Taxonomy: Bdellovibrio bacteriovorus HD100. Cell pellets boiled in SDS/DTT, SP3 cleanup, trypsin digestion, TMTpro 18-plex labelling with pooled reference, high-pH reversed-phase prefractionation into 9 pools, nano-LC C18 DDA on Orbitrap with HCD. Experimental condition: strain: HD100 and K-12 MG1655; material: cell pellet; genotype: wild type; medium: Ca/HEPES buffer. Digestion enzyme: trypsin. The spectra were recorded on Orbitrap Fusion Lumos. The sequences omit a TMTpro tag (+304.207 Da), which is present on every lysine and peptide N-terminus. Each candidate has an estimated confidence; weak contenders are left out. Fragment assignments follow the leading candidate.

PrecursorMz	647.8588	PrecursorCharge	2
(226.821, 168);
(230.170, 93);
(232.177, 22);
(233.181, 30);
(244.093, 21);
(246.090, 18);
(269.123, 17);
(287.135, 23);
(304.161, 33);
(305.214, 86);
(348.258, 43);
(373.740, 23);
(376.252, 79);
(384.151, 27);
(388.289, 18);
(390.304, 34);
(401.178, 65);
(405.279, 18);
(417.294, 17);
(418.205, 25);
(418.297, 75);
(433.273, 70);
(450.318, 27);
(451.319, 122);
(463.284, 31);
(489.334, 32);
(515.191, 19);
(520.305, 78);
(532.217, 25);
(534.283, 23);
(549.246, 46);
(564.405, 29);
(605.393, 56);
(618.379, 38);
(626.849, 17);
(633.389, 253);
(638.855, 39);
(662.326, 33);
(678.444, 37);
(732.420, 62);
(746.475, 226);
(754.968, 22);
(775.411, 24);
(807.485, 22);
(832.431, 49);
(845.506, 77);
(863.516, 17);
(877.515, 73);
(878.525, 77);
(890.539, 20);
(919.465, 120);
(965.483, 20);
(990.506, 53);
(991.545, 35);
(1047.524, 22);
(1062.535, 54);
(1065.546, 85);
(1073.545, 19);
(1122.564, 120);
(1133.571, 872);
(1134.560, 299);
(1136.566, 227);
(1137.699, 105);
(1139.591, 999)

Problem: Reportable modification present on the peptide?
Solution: No, nothing to report.

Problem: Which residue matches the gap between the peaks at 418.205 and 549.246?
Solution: Gap of 131.041 observed, consistent with residue mass 131.040 for methionine (M).

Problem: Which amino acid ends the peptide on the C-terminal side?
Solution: Arginine (R).

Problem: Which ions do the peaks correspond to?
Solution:
- y2, 304.161
- y3, 418.205
- y4, 549.246
- y5, 662.326
- y6, 775.411
- y7, 832.431
- y8, 919.465
- b1, 376.252
- b2, 463.284
- b3, 520.305
- b4, 633.389
- b5, 746.475
- b6, 877.515
- b7, 991.545
- y2-NH3, 287.135
- y3-NH3, 401.178
- y4-NH3, 532.217
- a1, 348.258
- a4, 605.393
- parent-H2O^2, 638.855
- cleaved tag, 305.214
- b6+i, 878.525

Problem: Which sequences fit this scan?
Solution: ASGLLMNER (very high)

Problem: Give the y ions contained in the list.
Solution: y2, y3, y4, y5, y6, y7 and y8.

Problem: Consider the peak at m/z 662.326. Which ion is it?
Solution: mz=662.326; ion=y5; description=the last 5 residues (LMNER), charge 1+